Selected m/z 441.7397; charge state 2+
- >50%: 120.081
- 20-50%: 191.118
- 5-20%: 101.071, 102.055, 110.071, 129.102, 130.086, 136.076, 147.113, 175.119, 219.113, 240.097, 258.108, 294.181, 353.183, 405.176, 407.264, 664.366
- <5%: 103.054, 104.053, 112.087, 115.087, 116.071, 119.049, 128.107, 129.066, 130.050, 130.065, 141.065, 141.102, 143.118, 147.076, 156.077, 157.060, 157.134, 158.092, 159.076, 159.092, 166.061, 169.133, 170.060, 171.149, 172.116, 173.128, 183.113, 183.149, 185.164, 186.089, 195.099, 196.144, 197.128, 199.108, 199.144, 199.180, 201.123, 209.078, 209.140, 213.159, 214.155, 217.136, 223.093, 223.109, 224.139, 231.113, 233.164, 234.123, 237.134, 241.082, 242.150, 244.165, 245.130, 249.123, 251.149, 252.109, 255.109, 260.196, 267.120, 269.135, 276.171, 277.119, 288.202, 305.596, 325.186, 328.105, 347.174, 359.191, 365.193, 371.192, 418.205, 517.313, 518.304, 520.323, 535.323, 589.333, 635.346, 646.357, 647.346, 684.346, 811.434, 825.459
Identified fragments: immonium Q at 101.071, immonium E at 102.055, immonium F at 120.081, y1-H2O+ at 129.102, y1-NH3+ at 130.086, y1+ at 147.113, a2+ at 191.118, int. QI-CO at 214.155, b2+ at 219.113, int. EQ-H2O at 240.097, int. QI at 242.150, int. FE-CO at 249.123, int. EQ at 258.108, y2-H2O+ at 276.171, int. FE at 277.119, y2+ at 294.181, int. EQI-H2O at 353.183, int. EQI at 371.192, int. FEQ at 405.176, y3+ at 407.264, y4-H2O+ at 517.313, y4+ at 535.323, y5-H2O+ at 646.357, y5+ at 664.366, y6+ at 811.434
First choice: AFEQIFK (confidence 99%)
Modifications: none
Molecular formula: C43H63N9O11
Calculated monoisotopic mass: 881.4647 Da
Mass error: +0.2 ppm

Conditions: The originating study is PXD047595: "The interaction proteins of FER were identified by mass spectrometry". The biological material was derived from Arabidopsis thaliana. Conditions of this sample: genotype: FER-GFP transgenic; treatment: FER-GFP pull-down. Protease used: trypsin. The instrument was Q Exactive Plus, and the fragmentation method was HCD.